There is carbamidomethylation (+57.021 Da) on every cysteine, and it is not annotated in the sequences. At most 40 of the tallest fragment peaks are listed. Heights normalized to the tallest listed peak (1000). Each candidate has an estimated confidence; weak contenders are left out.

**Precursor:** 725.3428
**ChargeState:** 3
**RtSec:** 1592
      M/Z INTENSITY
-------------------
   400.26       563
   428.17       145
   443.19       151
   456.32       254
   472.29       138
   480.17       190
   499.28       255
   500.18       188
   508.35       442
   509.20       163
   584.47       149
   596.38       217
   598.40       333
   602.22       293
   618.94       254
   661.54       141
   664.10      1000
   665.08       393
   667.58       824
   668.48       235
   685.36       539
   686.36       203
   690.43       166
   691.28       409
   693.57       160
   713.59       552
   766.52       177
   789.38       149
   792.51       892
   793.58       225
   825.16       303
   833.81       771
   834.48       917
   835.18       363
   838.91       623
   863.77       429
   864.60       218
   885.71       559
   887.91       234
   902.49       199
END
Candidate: SSPVHPESSEGEEHSVVPQR
Chance of being right: 90%
Formula: C90H140N28O35
Calculated monoisotopic mass: 2173.0036 Da
Explained intensity: 33%
Bonds covered: 6 of 19
Precursor neutral mass: 2173.007 Da
Ion assignments:
400.26,y3
499.28,y4
598.40,y5
685.36,y6
833.81,y15^2+
902.49,y16^2+
602.22,y16^3+
508.35,b5
887.91,b17^2+
667.58,y18^3+ or b19^3+
509.20,b5 M+1
686.36,y6 M+1

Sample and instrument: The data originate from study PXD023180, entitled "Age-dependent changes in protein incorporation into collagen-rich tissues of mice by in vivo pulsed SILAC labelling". The sample material stems from Mus musculus. Bone/cartilage: DTT/IAA, 4 M GuHCl, trypsin; plasma and cryomilled skin: urea/SDS extraction, methanol/chloroform precipitation, trypsin; C18 SPE. Nano-LC (50 cm EASY-Spray, 60 min gradient) on Orbitrap Fusion Lumos or Q Exactive HF. The sample: treatment: pulsed SILAC heavy lysine diet. Enzyme: trypsin. Fragmentation by CID. Fragment masses are of low resolution, good to about 0.5 m/z.